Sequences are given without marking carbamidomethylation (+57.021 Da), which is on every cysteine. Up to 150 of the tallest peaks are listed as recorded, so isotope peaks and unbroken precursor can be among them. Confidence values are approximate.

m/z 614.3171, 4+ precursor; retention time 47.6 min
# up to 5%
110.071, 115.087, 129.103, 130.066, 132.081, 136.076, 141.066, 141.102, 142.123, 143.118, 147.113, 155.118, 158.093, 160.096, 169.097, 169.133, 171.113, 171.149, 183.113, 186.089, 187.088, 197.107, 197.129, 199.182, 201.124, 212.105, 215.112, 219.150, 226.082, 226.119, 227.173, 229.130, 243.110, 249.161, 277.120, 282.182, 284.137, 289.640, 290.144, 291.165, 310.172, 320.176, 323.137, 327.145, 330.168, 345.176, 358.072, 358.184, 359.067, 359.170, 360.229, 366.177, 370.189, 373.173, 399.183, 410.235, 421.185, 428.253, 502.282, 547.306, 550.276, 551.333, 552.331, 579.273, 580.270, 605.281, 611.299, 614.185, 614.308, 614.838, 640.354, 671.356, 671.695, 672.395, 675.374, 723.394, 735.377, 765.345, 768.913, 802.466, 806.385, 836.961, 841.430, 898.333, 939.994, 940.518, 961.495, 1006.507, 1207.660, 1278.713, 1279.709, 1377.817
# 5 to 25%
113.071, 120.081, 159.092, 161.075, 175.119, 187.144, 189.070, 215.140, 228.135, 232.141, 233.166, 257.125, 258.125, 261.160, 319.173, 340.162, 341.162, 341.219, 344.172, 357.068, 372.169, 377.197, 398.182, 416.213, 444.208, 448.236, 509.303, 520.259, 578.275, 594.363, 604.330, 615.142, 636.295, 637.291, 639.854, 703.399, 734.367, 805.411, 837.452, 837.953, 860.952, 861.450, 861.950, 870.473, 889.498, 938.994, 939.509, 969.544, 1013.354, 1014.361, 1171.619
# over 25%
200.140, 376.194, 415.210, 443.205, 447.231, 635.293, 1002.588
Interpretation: GGAWAPAGNPGPLHPLGVAVGMAGSGR (confidence 0.99)
Modifications: none; Elemental formula: C108H168N34O30S; Theoretical neutral mass: 2453.2386 Da; Mass error: +0.3 ppm; Bonds covered: 16 of 26; Order taken from the database: G1-A3, P6-A7, G8-N9, P10-H14, P15-L16, G17-V18
Fragment ions: 376.194: y_4, 447.231: y_5, 635.293: y_7, 443.205: b_5, 415.210: a_5, 159.092: imm. W, 636.295: y_7 isotope, 228.135: int. GVA, 578.275: y_6, 377.197: y_4 isotope, 340.162: int. PAGN, 448.236: y_5 isotope, 341.219: int. LGVA, 319.173: y_3, 189.070: int. GM, 444.208: b_5 isotope, 372.169: b_4, 734.367: y_8, 344.172: a_4, 860.952: b_19++, 938.994: b_21++, 1171.619: y_13, 258.125: int. AW, 861.450: b_19++ isotope, 416.213: a_5 isotope, 232.141: y_2, 861.950: b_19++ 2nd isotope, 161.075: int. GM-CO, 175.119: y_1, 805.411: y_9, 671.356: y_22+++, 141.102: int. AP-CO, 171.113: int. LG, 345.176: a_4 isotope, 836.961: y_18++, 169.097: int. AP, 502.282: int. PGPLH, 226.119: int. PAG, 143.118: int. LG-CO, 961.495: y_11, 765.345: b_9-NH3, 735.377: y_8 isotope, 579.273: y_6 isotope, 611.299: b_7, 671.695: y_22+++ isotope, 158.093: a_3, 215.112: y_2-NH3, 373.173: b_4 isotope, 366.177: int. NPGP, 320.176: y_3 isotope, 358.184: y_4-H2O, 160.096: imm. W isotope, 186.089: b_3, 110.071: imm. H, 359.170: y_4-NH3, 289.640: y_6++, 243.110: int. AGN, 212.105: int. NP

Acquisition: The sample was taken from Homo sapiens. The data were collected using HCD fragmentation.